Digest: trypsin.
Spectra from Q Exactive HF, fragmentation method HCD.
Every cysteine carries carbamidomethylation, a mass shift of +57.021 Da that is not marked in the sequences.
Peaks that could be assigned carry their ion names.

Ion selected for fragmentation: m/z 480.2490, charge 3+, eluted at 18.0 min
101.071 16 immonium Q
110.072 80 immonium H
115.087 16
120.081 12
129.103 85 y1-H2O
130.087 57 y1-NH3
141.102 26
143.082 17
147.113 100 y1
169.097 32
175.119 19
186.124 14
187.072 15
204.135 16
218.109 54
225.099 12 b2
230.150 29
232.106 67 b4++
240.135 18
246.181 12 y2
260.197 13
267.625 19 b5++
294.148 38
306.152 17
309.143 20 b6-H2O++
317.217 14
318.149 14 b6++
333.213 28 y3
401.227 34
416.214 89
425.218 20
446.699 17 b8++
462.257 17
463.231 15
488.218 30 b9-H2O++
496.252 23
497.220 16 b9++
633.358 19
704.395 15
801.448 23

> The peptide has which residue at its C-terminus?
K = lysine.

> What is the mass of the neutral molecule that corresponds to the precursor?
Computed: 1437.725 Da. Method: (m/z − 1.00728) × 3.

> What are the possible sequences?
HSTHATEQTISVK - 99%

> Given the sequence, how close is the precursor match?
The m/z calculates to 480.2477, so the error is +2.8 ppm.

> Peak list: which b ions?
b2, b4, b5, b6, b8 and b9.

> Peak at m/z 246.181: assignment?
The ion y2 gives the peak at m/z 246.181; it corresponds to the last 2 residues (VK), charge 1+.